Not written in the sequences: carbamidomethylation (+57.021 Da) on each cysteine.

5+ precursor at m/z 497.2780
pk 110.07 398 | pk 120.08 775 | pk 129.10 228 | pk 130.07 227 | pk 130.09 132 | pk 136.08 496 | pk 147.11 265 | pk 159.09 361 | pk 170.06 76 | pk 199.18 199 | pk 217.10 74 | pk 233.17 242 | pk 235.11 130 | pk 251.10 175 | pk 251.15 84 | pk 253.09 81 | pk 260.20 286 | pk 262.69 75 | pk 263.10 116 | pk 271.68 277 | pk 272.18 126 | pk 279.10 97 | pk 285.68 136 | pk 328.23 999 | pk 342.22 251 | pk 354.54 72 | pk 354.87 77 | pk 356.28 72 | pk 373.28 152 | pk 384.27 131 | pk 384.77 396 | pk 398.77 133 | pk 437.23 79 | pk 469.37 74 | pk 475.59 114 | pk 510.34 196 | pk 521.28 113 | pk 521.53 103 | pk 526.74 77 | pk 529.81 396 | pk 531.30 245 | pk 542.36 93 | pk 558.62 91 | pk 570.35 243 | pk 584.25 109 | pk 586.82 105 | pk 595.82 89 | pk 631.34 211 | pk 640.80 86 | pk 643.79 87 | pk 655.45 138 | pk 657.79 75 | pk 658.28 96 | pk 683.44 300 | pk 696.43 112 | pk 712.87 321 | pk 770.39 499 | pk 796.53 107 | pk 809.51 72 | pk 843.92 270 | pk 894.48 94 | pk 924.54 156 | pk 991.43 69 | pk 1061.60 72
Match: RKVWLLFDYAEHDLWHIIK [0.99]
Modified residues: none
Formula: C121H176N30O27
Calculated mass: 2481.3321 Da
Explained intensity: 70%
Bond coverage: 16 of 18
Order not fixed by the main ion series: R1-V3
Peaks accounted for: 110.07: immonium H, 120.08: immonium F, 129.10: y1-H2O, 130.09: y1-NH3, 136.08: immonium Y, 147.11: y1, 159.09: immonium W, 235.11: internal YA, 251.10: internal DY-CO, 251.15: internal HI, 253.09: internal HD, 260.20: y2, 263.10: internal FD, 279.10: internal DY, 285.68: b4^2, 342.22: b5^2, 354.54: y8^3, 354.87: y8^3 isotope, 356.28: a3, 373.28: y3, 384.27: b3, 398.77: b6^2, 437.23: internal LWH, 475.59: y11^3, 510.34: y4, 529.81: b8^2, 531.30: y8^2, 542.36: a4, 558.62: b13^3, 570.35: b4, 586.82: y9-H2O^2, 595.82: y9^2, 631.34: y10^2, 655.45: a5, 683.44: b5, 696.43: y5, 712.87: y11^2, 770.39: y12^2, 796.53: b6, 809.51: y6, 843.92: y13^2, 924.54: y7, 1061.60: y8

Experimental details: The sample was sourced from Homo sapiens. Ions fragmented via HCD.